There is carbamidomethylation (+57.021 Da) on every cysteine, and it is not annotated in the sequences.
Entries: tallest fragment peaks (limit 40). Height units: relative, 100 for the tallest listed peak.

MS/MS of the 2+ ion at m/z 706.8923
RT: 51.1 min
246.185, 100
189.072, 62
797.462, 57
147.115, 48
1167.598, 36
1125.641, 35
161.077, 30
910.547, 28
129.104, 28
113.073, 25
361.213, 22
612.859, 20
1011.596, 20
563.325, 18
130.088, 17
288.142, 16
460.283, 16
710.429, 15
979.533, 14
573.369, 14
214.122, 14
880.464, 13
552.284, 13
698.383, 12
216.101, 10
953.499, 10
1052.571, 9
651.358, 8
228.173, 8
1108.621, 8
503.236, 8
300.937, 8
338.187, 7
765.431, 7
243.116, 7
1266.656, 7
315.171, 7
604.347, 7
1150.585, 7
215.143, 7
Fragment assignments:
* 147.115 = y1
* 246.185 = y2
* 361.213 = y3
* 460.283 = y4
* 573.369 = y5
* 710.429 = y6
* 797.462 = y7
* 910.547 = y8
* 1011.596 = y9
* 1125.641 = y10
* 563.325 = y10(2+)
* 612.859 = y11(2+)
* 189.072 = b2
* 288.142 = b3
* 503.236 = b5
* 953.499 = b9
* 1052.571 = b10
* 1167.598 = b11
* 129.104 = y1-H2O
* 130.088 = y1-NH3
* 228.173 = y2-H2O
* 1108.621 = y10-NH3
* 604.347 = y11-NH3(2+)
* 161.077 = a2
* 698.383 = prec-NH3(2+)
* 214.122 = VN internal
* 215.143 = TI internal
* 216.101 = NT internal
* 315.171 = VNT internal
* 338.187 = ISH internal
Peptide call: GMVNTISHLVDVK (confidence 99%)
Mods: none
Chemical formula: C61H105N17O19S
Theoretical neutral mass: 1411.7493 Da
Share of listed intensity explained: 86%
Bonds covered: 11 of 12
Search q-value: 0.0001
Order not shown by the fragments: G1-M2

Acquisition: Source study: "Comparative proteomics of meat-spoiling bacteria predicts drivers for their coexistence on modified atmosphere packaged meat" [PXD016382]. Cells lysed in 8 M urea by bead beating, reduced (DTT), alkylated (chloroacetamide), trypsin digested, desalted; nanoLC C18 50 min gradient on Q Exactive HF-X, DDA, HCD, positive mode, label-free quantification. Sample details: material: bacterial cells; medium: meat simulation medium; time: exponential growth phase. The digest was prepared with trypsin. Tandem mass spectra were obtained on Q Exactive HF-X by means of HCD fragmentation.